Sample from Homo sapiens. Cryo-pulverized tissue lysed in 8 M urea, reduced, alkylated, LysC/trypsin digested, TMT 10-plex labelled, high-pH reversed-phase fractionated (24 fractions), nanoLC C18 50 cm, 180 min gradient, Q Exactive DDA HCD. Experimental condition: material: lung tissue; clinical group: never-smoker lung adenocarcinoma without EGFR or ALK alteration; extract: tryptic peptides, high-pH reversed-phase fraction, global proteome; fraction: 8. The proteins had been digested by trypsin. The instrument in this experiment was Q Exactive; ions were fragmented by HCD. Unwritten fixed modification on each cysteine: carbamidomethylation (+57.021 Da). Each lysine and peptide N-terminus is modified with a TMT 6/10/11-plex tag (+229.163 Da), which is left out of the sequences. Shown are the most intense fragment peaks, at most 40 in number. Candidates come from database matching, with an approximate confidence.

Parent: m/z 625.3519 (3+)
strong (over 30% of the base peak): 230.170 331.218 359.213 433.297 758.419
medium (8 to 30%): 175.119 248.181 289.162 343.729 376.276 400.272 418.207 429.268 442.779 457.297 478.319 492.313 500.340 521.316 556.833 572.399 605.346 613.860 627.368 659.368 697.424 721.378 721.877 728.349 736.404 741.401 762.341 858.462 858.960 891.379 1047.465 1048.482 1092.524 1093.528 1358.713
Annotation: 230.170 [cleaved tag] | 758.419 [y13^2] | 359.213 [b1] | 433.297 [y2] | 331.218 [a1] | 376.276 [y1] | 605.346 [y4] | 659.368 [y11^2] | 741.401 [b5] | 721.877 [b12^2+i] | 721.378 [b12^2]
Peptide matches:
1) EPTPSLTASRGDGK | fairly confident
Bond coverage: 6 of 13
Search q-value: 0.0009
From protein: Uncharacterized protein MISP3 (MISP3, Q96FF7)
Taxon: Homo sapiens